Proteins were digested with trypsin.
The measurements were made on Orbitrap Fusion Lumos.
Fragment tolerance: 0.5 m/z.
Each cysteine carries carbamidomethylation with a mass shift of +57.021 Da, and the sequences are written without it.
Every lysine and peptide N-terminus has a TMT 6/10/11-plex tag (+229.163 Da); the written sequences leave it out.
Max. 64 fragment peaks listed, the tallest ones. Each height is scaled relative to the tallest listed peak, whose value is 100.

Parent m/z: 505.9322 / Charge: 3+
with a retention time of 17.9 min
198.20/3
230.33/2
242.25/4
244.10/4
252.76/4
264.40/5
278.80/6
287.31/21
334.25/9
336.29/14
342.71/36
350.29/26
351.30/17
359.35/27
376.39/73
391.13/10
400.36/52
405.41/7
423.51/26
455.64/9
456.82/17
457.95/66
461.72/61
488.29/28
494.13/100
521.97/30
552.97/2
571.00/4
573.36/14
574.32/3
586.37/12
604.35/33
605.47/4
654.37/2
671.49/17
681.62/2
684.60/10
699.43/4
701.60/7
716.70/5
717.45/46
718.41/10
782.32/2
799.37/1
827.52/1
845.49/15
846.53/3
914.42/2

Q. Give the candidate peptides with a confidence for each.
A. DASTLQS(+79.97)QK [near certain, 99%]

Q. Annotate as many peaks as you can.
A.
y(2)++	252.76
y(3)-H3PO4++	287.31
y(3)++	336.29
b(5)-H2O++	350.29
b(5)++	359.35
y(1)	376.39
y(4)++	400.36
b(6)++	423.51
y(5)++	456.82
b(7)-H3PO4++	457.95
b(8)-H3PO4++	521.97
b(8)++	571.00
y(3)-H3PO4	573.36
y(3)-H3PO4 iso1	574.32
y(8)++ or b(4)-H2O	586.37
b(4)	604.35
b(4) iso1	605.47
y(3)	671.49
b(5)-H2O	699.43
y(4)-H3PO4	701.60
b(5)	717.45
b(5) iso1	718.41
y(4)	799.37
b(6)-H2O	827.52
b(6)	845.49
b(6) iso1	846.53

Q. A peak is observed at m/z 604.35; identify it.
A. m/z 604.35 is b(4): the first 4 residues (DAST), charge 1+.

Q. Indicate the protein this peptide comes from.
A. High mobility group nucleosome-binding domain-containing protein 4 (HMGN4, O00479), residues 74 to 82.

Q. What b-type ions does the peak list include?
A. b4, b5, b6 and b8.

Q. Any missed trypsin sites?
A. No, none.